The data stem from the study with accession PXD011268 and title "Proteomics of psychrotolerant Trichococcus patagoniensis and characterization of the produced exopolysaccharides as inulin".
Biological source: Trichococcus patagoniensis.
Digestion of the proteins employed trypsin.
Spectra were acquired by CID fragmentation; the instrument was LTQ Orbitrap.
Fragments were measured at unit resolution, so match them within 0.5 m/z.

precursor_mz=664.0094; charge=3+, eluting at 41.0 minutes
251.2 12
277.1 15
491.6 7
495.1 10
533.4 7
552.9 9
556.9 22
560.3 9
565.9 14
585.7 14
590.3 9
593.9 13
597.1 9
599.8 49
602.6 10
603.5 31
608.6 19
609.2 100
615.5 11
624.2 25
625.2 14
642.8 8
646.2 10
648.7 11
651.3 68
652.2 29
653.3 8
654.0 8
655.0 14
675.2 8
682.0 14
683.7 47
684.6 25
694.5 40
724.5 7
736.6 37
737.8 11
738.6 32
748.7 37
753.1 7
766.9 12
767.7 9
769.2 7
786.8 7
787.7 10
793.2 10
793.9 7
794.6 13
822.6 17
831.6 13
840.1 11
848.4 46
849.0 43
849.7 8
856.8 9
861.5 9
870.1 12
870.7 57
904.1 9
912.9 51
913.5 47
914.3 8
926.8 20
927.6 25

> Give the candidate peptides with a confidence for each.
HLEDEIRKNLGGIGYEF
Est. probability: 99%

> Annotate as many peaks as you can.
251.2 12 b2
277.1 15 y2-H2O
491.6 7 ?
495.1 10 b4
533.4 7 ?
552.9 9 ?
556.9 22 ?
560.3 9 ?
565.9 14 ?
585.7 14 ?
590.3 9 ?
593.9 13 ?
597.1 9 ?
599.8 49 ?
602.6 10 ?
603.5 31 ?
608.6 19 ?
609.2 100 b16+++
615.5 11 ?
624.2 25 b5
625.2 14 ?
642.8 8 ?
646.2 10 ?
648.7 11 ?
651.3 68 ?
652.2 29 ?
653.3 8 ?
654.0 8 ?
655.0 14 ?
675.2 8 ?
682.0 14 b12++
683.7 47 y12++
684.6 25 ?
694.5 40 ?
724.5 7 ?
736.6 37 ?
737.8 11 ?
738.6 32 b13++
748.7 37 y13++
753.1 7 ?
766.9 12 b14++
767.7 9 ?
769.2 7 ?
786.8 7 ?
787.7 10 ?
793.2 10 ?
793.9 7 ?
794.6 13 ?
822.6 17 ?
831.6 13 ?
840.1 11 ?
848.4 46 b15++
849.0 43 ?
849.7 8 ?
856.8 9 ?
861.5 9 ?
870.1 12 ?
870.7 57 y15++
904.1 9 ?
912.9 51 b16++
913.5 47 ?
914.3 8 ?
926.8 20 y16++
927.6 25 ?